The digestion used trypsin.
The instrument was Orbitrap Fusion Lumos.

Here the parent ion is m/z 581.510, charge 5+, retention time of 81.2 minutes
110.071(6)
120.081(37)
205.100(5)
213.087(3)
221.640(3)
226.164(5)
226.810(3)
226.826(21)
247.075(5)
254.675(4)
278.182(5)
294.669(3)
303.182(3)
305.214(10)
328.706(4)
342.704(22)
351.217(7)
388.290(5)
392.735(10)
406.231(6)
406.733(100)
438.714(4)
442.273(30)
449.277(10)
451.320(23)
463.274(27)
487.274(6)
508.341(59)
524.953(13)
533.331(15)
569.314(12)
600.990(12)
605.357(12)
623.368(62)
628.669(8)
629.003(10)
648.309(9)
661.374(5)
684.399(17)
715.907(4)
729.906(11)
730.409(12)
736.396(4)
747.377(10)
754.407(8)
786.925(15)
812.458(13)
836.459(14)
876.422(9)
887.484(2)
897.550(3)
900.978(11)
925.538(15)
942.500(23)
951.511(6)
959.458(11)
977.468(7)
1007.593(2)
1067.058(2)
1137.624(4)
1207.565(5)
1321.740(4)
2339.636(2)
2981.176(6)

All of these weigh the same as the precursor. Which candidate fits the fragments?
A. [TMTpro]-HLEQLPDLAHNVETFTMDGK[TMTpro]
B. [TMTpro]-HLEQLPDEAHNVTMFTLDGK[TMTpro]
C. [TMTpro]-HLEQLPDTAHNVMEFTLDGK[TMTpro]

A fits best. Matched b and y ions: 26 for A, 16 for B and 16 for C.

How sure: 99%
Peaks accounted for: y1 = 451.320, y1^2 = 226.164, y2 = 508.341, y2^2 = 254.675, y3 = 623.368, y4 = 754.407, b1 = 442.273, b1^2 = 221.640, b2^2 = 278.182, b3 = 684.399, b3^2 = 342.704, b4 = 812.458, b4^2 = 406.733, b5 = 925.538, b5^2 = 463.274, b7 = 1137.624, b7^2 = 569.314, b9 = 1321.740, b9^2 = 661.374, b10^2 = 729.906, b11^2 = 786.925, b11^3 = 524.953, b12^2 = 836.459, b13^2 = 900.978, b13^3 = 600.990, b14^2 = 951.511, y3-H2O = 605.357, y3-H2O^2 = 303.182, y4-H2O = 736.396, b14-H2O^2 = 942.500, b16-NH3^2 = 1067.058, a5 = 897.550, int(PD) = 213.087, int(MD) = 247.075, int(PDLAHN) = 648.309, H immonium = 110.071, F immonium = 120.081, tag ion = 305.214, b10^2 iso1 = 730.409